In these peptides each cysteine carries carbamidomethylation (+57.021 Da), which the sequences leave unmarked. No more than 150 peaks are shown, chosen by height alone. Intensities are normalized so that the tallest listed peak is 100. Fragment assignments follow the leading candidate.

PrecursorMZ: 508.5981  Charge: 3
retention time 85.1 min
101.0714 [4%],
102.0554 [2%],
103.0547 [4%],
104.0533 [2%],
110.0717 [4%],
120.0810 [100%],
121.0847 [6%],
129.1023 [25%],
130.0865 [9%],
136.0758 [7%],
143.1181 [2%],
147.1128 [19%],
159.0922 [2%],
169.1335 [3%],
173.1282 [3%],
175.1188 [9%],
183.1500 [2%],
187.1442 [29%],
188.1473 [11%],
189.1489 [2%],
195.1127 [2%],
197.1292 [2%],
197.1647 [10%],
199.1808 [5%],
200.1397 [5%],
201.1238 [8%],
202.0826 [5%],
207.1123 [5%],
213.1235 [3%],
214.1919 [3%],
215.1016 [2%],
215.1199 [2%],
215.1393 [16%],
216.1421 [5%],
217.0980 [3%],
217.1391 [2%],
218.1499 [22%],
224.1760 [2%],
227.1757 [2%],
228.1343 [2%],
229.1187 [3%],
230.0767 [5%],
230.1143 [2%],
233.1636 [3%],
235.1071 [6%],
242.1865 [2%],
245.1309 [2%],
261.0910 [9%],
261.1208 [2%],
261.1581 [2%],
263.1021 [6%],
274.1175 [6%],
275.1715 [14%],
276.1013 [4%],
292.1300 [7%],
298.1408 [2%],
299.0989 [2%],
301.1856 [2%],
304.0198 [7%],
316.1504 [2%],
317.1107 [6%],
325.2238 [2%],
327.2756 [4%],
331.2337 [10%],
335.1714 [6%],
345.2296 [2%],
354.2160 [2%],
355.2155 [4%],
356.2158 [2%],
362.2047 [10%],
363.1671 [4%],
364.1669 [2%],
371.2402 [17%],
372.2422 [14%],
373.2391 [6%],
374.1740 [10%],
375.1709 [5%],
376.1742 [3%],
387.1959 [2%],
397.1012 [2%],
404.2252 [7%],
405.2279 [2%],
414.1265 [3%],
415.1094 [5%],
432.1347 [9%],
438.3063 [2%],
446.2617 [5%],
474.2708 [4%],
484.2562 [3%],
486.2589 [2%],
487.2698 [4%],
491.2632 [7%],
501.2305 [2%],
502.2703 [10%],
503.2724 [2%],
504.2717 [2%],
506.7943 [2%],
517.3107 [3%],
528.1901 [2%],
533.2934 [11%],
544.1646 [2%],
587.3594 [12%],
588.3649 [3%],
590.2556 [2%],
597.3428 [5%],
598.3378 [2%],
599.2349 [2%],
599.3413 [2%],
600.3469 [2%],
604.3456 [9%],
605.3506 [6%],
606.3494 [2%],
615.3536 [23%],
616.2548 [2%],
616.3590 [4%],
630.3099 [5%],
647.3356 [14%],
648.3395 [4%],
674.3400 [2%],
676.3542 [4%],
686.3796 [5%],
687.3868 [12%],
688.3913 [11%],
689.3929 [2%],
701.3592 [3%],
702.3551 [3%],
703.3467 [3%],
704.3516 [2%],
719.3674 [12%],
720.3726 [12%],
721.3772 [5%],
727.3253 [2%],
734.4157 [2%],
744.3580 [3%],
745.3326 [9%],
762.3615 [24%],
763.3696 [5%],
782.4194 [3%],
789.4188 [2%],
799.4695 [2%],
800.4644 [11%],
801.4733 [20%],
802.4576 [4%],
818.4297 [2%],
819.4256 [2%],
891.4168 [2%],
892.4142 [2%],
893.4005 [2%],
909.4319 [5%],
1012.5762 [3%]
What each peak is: 147.1128 y1 +K, 218.1499 y2 +A, 331.2337 y3 +I, 446.2617 y4 +D, 533.2934 y5 +S, 647.3356 y6 +N, 762.3615 y7 +D, 909.4319 y8 +F, 242.1865 b2 +KI, 502.2703 b4 +ME, 615.3536 b5 +L, 129.1023 y1-H2O, 130.0865 y1-NH3, 200.1397 y2-H2O, 201.1238 y2-NH3, 215.1199 y4-NH3^2+, 630.3099 y6-NH3, 744.3580 y7-H2O, 745.3326 y7-NH3, 891.4168 y8-H2O, 224.1760 b2-H2O, 355.2155 b3-H2O, 484.2562 b4-H2O, 597.3428 b5-H2O, 214.1919 a2, 345.2296 a3, 474.2708 a4, 587.3594 a5, 298.1408 internal-SDI-H2O, 299.0989 internal-DNS-H2O, 316.1504 internal-SDI, 317.1107 internal-DNS, 374.1740 internal-IME, 432.1347 internal-DNSD, 102.0554 E immonium, 104.0533 M immonium, 120.0810 F immonium, 121.0847 F immonium M+1, 356.2158 b3-H2O M+1, 503.2724 b4 M+1, 588.3649 a5 M+1, 616.3590 b5 M+1, 648.3395 y6 M+1, 763.3696 y7 M+1, 892.4142 y8-H2O M+1
Best candidate: KIMELFDNSDIAK - 99%
Modifications: none; Theoretical neutral mass: 1522.7701 Da; Explained intensity: 45%; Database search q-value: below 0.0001

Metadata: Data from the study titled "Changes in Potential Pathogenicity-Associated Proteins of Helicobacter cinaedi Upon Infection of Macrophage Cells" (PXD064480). The biological source of the sample is Helicobacter cinaedi CCUG 18818 = ATCC BAA-847. Digestion was done with trypsin. Spectra were acquired on Q Exactive HF.